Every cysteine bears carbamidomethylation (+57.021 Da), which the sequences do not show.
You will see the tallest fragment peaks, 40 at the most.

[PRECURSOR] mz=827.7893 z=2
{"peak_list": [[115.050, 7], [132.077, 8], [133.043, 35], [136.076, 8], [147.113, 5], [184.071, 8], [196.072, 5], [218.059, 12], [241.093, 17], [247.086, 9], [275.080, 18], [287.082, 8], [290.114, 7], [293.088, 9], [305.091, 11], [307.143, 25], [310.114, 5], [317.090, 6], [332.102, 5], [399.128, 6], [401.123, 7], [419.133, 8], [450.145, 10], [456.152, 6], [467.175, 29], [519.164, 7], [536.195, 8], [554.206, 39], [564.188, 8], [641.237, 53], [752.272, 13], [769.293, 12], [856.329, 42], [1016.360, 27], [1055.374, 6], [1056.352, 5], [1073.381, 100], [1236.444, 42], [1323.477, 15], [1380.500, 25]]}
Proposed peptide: GGCGSYGCSQSSCCK
Conf.: 0.99
Other contenders: none close
Modifications: only the fixed ones
Calculated mass: 1653.5640 Da
Cleavages seen: 13 of 14
Observed mass: 1653.564 Da
Order not fixed by the main ion series: none
Labelled peaks: 115.05 (b2+) | 133.04 (imm C(cam)) | 136.08 (imm Y) | 147.11 (y1+) | 218.06 (int GC) | 247.09 (a3+) | 275.08 (b3+) | 287.08 (int CGS-H2O) | 290.11 (y2-NH3+) | 305.09 (int CGS) | 307.14 (y2+) | 332.10 (b4+) | 401.12 (b5-H2O+) | 419.13 (b5+) | 450.15 (y3-NH3+) | 467.18 (y3+) | 536.20 (y4-H2O+) | 554.21 (y4+) | 564.19 (b6-H2O+) | 641.24 (y5+) | 752.27 (y6-NH3+) | 769.29 (y6+) | 856.33 (y7+) | 1016.36 (y8+) | 1055.37 (y9-H2O+) | 1056.35 (y9-NH3+) | 1073.38 (y9+) | 1236.44 (y10+) | 1323.48 (y11+) | 1380.50 (y12+)

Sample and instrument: The sample: run type: standard. The fragmentation method was HCD. Sample: chemically synthesised peptides.